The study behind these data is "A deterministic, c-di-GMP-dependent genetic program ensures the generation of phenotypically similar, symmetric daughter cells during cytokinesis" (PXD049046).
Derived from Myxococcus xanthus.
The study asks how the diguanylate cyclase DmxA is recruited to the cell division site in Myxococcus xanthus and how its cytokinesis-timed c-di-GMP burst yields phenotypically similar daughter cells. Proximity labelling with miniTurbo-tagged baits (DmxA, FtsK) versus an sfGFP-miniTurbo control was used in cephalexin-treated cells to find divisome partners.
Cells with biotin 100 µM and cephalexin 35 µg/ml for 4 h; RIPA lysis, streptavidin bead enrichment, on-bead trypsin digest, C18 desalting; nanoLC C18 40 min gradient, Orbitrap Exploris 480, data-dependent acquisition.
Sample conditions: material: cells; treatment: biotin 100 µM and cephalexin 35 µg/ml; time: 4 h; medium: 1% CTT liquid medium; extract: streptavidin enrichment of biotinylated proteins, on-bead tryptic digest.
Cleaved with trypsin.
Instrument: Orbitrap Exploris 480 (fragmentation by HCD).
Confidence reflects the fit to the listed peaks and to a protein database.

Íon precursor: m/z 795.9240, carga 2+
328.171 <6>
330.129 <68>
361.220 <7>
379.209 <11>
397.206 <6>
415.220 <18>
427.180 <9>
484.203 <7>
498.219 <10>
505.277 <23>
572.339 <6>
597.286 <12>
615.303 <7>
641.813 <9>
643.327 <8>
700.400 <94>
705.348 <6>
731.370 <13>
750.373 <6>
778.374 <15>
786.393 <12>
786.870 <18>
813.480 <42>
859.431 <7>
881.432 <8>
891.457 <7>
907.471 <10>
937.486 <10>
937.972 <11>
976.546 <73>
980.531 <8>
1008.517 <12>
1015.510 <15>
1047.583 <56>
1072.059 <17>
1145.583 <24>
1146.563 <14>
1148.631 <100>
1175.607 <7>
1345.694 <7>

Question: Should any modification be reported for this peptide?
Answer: No, there is none to report.

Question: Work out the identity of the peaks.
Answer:
mz,ion
361.220,y(3)
700.400,y(6)
813.480,y(7)
976.546,y(8)
1047.583,y(9)
1148.631,y(10)
330.129,b(3)
615.303,b(6)
891.457,b(8)
597.286,b(6)-H2O

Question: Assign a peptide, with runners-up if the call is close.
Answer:
1) VDDITAYIPLESVR (99%)

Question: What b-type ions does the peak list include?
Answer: b3, b6 and b8.